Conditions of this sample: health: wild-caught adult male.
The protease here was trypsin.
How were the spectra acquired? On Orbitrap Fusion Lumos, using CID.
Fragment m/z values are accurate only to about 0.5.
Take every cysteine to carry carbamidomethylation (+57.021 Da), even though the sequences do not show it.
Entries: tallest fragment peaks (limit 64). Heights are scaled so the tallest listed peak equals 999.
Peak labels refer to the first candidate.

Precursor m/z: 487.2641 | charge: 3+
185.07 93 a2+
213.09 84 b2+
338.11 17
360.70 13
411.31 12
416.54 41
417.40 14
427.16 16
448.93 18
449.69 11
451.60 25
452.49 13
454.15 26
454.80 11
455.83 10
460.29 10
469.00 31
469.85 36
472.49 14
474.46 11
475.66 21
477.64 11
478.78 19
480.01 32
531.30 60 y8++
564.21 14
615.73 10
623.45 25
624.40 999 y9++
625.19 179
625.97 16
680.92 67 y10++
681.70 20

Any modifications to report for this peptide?
No reportable modification.

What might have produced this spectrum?
#1 VLWNNIRPEYR [confident]

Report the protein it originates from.
Metalloendopeptidase (PMACD_LOCUS3425, A0A821PF93, Pieris macdunnoughi), residues 87 to 97.

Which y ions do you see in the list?
y8, y9 and y10.

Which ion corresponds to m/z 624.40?
It is y9++ at m/z 624.40: the last 9 residues (WNNIRPEYR), charge 2+.

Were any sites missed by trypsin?
There are none.